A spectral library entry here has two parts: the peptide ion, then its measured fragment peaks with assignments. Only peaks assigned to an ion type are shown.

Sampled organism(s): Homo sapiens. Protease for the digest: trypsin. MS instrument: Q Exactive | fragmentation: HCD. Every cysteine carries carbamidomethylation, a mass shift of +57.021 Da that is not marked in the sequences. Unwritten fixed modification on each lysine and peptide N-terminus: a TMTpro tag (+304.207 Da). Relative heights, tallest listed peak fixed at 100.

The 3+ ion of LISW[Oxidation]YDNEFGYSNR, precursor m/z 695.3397
102.055 5 (imm E)
112.087 5 (imm R-NH3)
120.081 25 (imm F)
136.076 100 (imm Y)
158.092 7 (y(1)-NH3)
175.119 21 (y(1))
193.097 7 (internal-GY-CO)
202.082 5 (internal-SN)
216.098 3 (internal-NE-CO)
221.092 4 (internal-GY)
226.082 5 (internal-NE-H2O)
230.077 5 (internal-DN)
244.093 5 (internal-NE)
251.103 4 (internal-YS)
272.103 4 (internal-SW[Oxidation]-H2O)
272.135 9 (y(2)-NH3)
279.097 5 (internal-YD)
289.162 5 (y(2))
290.113 8 (internal-SW[Oxidation])
305.214 16 (cleaved tag)
359.119 4 (internal-DNE)
359.167 7 (y(3)-NH3)
376.194 14 (y(3))
390.303 22 (a(1))
418.298 90 (b(1))
503.387 6 (a(2))
531.382 50 (b(2))
539.257 10 (y(4))
579.251 4 (y(5)-NH3)
590.420 3 (a(3))
596.278 43 (y(5))
600.404 26 (b(3)-H2O)
618.414 29 (b(3))
726.321 3 (y(6)-NH3)
743.347 37 (y(6))
802.478 8 (b(4)-H2O)
820.489 17 (b(4))
854.380 5 (y(7)-H2O)
872.390 7 (y(7))
969.406 4 (y(8)-NH3)
986.432 11 (y(8))
1084.435 5 (y(9)-NH3)
1098.579 5 (b(6))
1101.459 10 (y(9))
1264.523 3 (y(10))
P(correct): 0.90